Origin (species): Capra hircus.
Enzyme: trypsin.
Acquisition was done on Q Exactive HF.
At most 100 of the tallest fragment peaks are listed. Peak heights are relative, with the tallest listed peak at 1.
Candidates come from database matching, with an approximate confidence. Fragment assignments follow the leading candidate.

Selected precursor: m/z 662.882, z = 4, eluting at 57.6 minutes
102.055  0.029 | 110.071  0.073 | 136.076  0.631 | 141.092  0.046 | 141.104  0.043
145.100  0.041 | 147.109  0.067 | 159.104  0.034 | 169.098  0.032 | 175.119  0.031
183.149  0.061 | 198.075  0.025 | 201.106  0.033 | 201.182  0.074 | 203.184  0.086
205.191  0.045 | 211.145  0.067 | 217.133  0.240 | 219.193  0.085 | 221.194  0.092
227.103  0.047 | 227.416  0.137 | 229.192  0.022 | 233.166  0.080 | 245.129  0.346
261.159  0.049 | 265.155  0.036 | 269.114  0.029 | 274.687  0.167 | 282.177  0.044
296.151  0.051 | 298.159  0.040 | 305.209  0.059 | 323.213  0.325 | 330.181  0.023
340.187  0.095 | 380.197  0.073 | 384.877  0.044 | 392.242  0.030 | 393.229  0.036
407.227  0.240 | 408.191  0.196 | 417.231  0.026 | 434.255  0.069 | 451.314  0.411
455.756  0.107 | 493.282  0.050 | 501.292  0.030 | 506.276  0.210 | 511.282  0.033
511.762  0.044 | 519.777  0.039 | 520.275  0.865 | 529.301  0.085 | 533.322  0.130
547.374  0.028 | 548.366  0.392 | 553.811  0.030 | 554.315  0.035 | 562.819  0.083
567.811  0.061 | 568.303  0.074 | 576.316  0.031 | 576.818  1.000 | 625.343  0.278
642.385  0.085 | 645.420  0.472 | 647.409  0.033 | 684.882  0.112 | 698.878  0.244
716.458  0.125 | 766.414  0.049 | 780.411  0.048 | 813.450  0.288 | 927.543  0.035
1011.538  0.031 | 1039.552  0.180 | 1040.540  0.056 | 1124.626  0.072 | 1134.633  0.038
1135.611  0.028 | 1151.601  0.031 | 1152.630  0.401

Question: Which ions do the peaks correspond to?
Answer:
y1 451.314
y2 548.366
y2^2 274.687
y3 645.420
y3^2 323.213
y4 716.458
b1 392.242
b2 529.301
b2^2 265.155
b3 642.385
b5 813.450
b5^2 407.227
b6^2 455.756
b7 1039.552
b7^2 520.275
b8 1152.630
b8^2 576.818
b9^2 625.343
b10^2 698.878
b11^2 780.411
b7-NH3^2 511.762
b8-NH3 1135.611
b8-H2O^2 567.811
b8-NH3^2 568.303
a8 1124.626
internal AP 169.098
internal LP-CO 183.149
internal LP 211.145
internal PF-CO 217.133
internal PE 227.103
internal LF-CO 233.166
internal PF 245.129
internal LF 261.159
internal PEL 340.187
internal PFY 408.191
E immonium 102.055
H immonium 110.071
Y immonium 136.076
whole tag 305.209

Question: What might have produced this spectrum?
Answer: [iTRAQ8plex]-SHLGNPELPFYLFIAPPK[iTRAQ8plex]
How sure: very strong

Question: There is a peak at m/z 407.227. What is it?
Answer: It is b5^2 at m/z 407.227: the first 5 residues (SHLGN), charge 2+.

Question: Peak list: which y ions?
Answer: y1, y2, y3 and y4.

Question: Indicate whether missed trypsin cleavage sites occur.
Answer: It has none.